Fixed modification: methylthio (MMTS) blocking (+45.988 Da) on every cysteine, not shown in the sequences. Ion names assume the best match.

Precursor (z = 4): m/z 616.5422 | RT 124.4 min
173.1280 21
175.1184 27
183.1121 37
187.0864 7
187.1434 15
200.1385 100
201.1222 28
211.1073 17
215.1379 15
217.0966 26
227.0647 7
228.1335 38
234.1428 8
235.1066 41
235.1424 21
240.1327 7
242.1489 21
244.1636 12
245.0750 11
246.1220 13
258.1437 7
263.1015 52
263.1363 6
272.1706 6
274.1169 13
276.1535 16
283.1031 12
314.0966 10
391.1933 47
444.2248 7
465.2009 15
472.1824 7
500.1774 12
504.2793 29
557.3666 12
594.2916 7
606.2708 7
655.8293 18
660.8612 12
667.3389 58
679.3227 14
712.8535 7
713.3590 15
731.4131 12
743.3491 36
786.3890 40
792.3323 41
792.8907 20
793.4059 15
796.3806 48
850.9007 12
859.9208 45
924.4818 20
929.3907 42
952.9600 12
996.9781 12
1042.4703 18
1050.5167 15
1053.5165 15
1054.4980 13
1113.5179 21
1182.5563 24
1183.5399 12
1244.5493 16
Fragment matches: 175.1184 y1, 391.1933 y3, 504.2793 y4, 667.3389 y5, 796.3806 y6, 924.4818 y7, 1053.5165 y8, 1182.5563 y9, 655.8293 y10(2+), 712.8535 y11(2+), 786.3890 y12(2+), 859.9208 y13(2+), 952.9600 y14(2+), 228.1335 b2, 211.1073 b2-NH3, 200.1385 a2, 173.1280 internal-IS-CO, 183.1121 internal-IS-H2O, 201.1222 internal-IS, 227.0647 internal-ED-H2O, 240.1327 internal-KE-H2O, 245.0750 internal-ED, 246.1220 internal-SW-CO, 258.1437 internal-KE, 274.1169 internal-SW
Likeliest peptide: NLEDSWFFNKEEKEYISER [very strong, 99%]
Mods: none | Chemical formula: C111H159N27O37 | Calculated mass: 2462.1390 Da | Cleavages seen: 14 of 18 | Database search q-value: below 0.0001 | Source protein: High-affinity nicotinic acid transporter (TNA1, P53322) | Protein positions: 274-292 | Order taken from the database: N1-L2, E3-S5, S17-E18

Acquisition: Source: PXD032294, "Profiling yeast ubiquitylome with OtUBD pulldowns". Biological source: Saccharomyces cerevisiae. Sample details: material: whole cell lysate, affinity pulldown eluate; medium: YPD; time: mid-exponential phase. Digest: trypsin. Measurements were performed with Q Exactive as the instrument.